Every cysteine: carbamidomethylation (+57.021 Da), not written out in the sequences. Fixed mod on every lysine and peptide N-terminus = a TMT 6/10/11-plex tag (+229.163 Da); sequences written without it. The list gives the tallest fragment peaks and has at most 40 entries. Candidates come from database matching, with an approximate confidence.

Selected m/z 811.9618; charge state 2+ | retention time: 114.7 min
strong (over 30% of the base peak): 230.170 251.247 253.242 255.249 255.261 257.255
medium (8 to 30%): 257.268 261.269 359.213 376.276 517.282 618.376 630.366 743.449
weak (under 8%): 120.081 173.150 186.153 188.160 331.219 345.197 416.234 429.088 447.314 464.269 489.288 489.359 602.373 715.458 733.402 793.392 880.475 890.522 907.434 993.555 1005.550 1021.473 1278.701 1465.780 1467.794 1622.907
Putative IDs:
* EGTLLFDGNAK (0.99)
Modifications: only the fixed ones; Calculated mass: 1621.9081 Da; Mass error: +0.6 ppm; Matched intensity: 33%; Protein match: Small RNA binding exonuclease protection factor La (A0A3Q2EHP2); Position in protein: 269-279; Neutral mass: 1621.909 Da
Peaks accounted for: 376.276 y1, 447.314 y2, 618.376 y4, 733.402 y5, 880.475 y6, 993.555 y7, 359.213 b1, 416.234 b2, 517.282 b3, 630.366 b4, 743.449 b5, 890.522 b6, 1005.550 b7, 331.219 a1, 489.288 a3, 602.373 a4, 715.458 a5, 1622.907 p, 120.081 imm F, 230.170 intact tag

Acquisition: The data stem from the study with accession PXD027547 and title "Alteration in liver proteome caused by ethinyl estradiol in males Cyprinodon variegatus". The biological source of the sample is Cyprinodon variegatus. Experimental condition: run type: fraction series; material: liver; sex: male; TMT mix: 5 ethinyl estradiol 100 ng/L pools and 5 solvent control (DMSO) pools; time: 7 days exposure. Digestion: trypsin. Run on LTQ Orbitrap Elite.